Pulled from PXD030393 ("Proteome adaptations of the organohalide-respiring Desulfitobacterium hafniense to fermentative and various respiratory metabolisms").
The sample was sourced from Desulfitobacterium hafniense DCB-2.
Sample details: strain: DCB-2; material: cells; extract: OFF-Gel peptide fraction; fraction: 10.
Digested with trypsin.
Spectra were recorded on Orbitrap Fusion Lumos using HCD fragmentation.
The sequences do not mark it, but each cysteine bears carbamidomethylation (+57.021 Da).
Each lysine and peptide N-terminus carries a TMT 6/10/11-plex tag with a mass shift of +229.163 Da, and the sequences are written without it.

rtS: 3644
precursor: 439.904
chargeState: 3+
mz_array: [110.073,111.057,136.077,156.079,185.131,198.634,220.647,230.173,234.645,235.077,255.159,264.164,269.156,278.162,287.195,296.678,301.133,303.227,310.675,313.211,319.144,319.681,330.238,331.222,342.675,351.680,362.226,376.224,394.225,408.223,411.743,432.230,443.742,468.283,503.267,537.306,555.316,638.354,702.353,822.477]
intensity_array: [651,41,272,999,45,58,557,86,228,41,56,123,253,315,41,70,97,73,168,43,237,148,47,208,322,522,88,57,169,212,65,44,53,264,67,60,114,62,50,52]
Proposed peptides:
1. THSM(+15.99)LALYH (prob. 99%)
Modified residues: oxidation on M4; Calculated mass: 1316.6750 Da; Bonds covered: 8 of 8; From protein: Swt1-like HEPN domain-containing protein (Dhaf_0639, B8FV58); Protein positions: 269-277; Species: Desulfitobacterium hafniense
Peak identities:
  156.079 y1 +H
  319.144 y2 +Y
  432.230 y3 +L
  503.267 y4 +A
  331.222 b1 +T
  468.283 b2 +H
  234.645 b2^2+
  555.316 b3 +S
  278.162 b3^2+
  702.353 b4 +M(+15.99)
  351.680 b4^2+
  408.223 b5^2+ +L
  443.742 b6^2+ +A
  301.133 y2-18
  537.306 b3-18
  269.156 b3-18^2+
  638.354 b4-64
  342.675 b4-18^2+
  822.477 b6-64
  303.227 a1
  185.131 int(LA)
  235.077 int(SM(+15.99))
  110.073 H immonium
  136.077 Y immonium
  230.173 cleaved tag